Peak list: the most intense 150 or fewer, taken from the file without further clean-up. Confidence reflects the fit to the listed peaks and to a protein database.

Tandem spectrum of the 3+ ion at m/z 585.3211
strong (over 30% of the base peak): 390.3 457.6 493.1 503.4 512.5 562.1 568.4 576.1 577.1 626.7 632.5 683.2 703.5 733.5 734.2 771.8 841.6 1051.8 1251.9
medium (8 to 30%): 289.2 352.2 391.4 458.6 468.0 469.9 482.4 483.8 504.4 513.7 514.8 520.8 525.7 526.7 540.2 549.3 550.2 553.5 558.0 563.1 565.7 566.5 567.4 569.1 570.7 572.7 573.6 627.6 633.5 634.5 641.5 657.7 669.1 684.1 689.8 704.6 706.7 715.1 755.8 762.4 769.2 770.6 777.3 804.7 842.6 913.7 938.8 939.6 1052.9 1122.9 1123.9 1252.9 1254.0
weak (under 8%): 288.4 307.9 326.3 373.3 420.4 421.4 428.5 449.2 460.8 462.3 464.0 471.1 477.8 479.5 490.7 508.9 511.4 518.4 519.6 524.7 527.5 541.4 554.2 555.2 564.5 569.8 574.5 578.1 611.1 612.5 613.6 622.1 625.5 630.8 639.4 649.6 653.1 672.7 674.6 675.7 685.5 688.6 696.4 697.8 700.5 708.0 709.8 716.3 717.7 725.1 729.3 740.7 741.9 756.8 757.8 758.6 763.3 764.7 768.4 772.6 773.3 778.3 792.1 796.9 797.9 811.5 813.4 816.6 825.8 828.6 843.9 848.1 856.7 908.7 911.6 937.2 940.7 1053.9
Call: VLLWEEAPIAEITNR (confidence 99%)
PTMs: none
Error: +0.2 ppm
Share of listed intensity explained: 53%
Identified fragments: y(2) (289.2) | y(3) (390.3) | y(3) 13C (391.4) | y(8)^2 (457.6) | b(8)^2 (469.9) | y(9)^2 (493.1) | y(4) (503.4) | y(4) 13C (504.4) | b(4) (512.5) | b(4) 13C (513.7) | b(9)^2 (526.7) | b(10)^2 (562.1) | b(11)^2 (626.7) | y(5) (632.5) | y(5) 13C (633.5) | b(5) (641.5) | b(12)^2 (683.2) | y(6)-18 (685.5) | y(6) (703.5) | y(6) 13C (704.6) | y(12)^2 (715.1) | b(13)^2 (733.5) | b(6) (770.6) | y(13)^2 (771.8) | y(7) (816.6) | b(7) (841.6) | b(7) 13C (842.6) | y(8) (913.7) | b(9) (1051.8) | b(9) 13C (1052.9) | b(10) (1122.9) | b(10) 13C (1123.9) | b(11) (1251.9) | b(11) 13C (1252.9)

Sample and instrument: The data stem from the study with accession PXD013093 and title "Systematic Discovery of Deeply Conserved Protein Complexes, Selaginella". This one is from Selaginella moellendorffii. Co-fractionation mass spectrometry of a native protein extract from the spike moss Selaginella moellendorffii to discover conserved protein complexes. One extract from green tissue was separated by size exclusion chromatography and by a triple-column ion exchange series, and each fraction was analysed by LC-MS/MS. Cleaved with trypsin. The experiment used Orbitrap Fusion Lumos as its mass spectrometer. MS2 resolution: low (0.5 m/z tolerance).